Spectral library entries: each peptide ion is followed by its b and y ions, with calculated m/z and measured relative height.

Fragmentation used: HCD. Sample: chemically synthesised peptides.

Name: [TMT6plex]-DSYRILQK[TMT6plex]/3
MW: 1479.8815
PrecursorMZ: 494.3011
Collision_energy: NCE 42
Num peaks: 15
345.197 52 b(1)
376.200 47 b(4) 2+
376.276 100 y(1)
432.229 77 b(2)
432.742 6 b(5) 2+
443.805 4 y(5) 2+
489.285 10 b(6) 2+
504.334 94 y(2)
525.337 7 y(6) 2+
553.314 11 b(7) 2+
568.853 73 y(7) 2+
595.292 48 b(3)
617.418 61 y(3)
730.502 25 y(4)
751.394 3 b(4)

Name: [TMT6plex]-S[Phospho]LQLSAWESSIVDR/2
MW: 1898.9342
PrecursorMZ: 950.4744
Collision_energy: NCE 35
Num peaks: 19
175.119 100 y(1)
290.146 8 y(2)
389.214 8 y(3)
397.169 23 b(1)
502.298 4 y(4)
589.330 6 y(5)
638.311 16 b(3)
676.362 29 y(6)
751.395 8 b(4)
805.405 9 y(7)
909.464 7 b(6)
991.484 14 y(8)
1062.521 15 y(9)
1095.544 3 b(7)
1149.553 24 y(10)
1262.638 19 y(11)
1390.696 13 y(12)
1503.780 13 y(13)
1610.803 3 b(12)

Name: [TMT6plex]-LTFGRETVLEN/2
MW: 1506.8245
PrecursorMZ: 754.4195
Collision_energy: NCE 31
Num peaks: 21
133.061 6 y(1)
262.103 3 y(2)
343.254 17 b(1)
375.187 4 y(3)
402.750 4 b(5) 2+
444.302 7 b(2)
467.271 6 b(6) 2+
517.795 9 b(7) 2+
567.329 15 b(8) 2+
591.370 4 b(3)
623.871 27 b(9) 2+
648.392 2 b(4)
688.393 100 b(10) 2+
804.493 1 b(5)
917.469 5 y(8)
1034.583 3 b(7)
1064.537 7 y(9)
1133.652 7 b(8)
1165.585 22 y(10)
1246.736 7 b(9)
1375.778 3 b(10)

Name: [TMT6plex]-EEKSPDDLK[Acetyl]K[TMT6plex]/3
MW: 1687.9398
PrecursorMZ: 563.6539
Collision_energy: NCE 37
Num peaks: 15
273.694 10 y(2) 2+
330.236 2 y(3) 2+
376.276 100 y(1)
493.790 7 y(6) 2+
515.748 1 b(7) 2+
546.381 69 y(2)
616.350 11 b(3)
659.465 14 y(3)
703.382 14 b(4)
774.492 11 y(4)
889.519 7 y(5)
915.462 3 b(6)
986.572 4 y(6)
1030.489 6 b(7)
1143.573 2 b(8)